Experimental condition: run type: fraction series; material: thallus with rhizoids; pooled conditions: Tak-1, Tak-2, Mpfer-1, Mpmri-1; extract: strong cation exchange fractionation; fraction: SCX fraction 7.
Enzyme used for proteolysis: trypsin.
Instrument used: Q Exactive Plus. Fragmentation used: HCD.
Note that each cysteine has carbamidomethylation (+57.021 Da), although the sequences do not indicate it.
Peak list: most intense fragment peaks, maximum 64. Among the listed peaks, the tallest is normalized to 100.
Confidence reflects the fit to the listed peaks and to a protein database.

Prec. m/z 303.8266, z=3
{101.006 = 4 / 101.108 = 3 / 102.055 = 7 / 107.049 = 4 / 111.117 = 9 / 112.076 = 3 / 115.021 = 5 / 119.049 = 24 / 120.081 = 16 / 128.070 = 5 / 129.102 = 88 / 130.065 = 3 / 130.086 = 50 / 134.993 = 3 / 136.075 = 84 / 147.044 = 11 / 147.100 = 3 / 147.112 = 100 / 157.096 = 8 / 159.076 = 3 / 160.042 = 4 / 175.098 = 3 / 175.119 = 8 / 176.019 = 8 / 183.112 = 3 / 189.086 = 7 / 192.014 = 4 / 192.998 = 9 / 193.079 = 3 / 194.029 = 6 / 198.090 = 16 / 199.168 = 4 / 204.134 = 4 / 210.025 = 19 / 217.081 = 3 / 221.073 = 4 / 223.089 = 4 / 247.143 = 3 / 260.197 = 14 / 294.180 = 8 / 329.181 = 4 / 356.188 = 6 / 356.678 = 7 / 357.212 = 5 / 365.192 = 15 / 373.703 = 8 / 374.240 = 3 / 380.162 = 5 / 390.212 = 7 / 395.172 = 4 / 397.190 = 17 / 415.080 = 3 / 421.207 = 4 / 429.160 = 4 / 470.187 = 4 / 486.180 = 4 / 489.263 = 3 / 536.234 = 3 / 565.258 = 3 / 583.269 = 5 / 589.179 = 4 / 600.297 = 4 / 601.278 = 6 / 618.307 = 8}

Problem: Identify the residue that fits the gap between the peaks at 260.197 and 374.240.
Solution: Subtraction gives 114.043, which matches the residue mass of asparagine (N) (114.043).

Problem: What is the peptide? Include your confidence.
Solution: YKEDNLK (99%)

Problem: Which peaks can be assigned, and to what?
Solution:
ion	m/z
y1	147.112
y2	260.197
y3	374.240
y4	489.263
y5	618.307
y6^2+	373.703
b3	421.207
b4	536.234
y1-H2O	129.102
y1-NH3	130.086
y3-NH3	357.212
y5-H2O	600.297
y5-NH3	601.278
y6-NH3^2+	365.192
K immonium	101.108
E immonium	102.055
Y immonium	136.075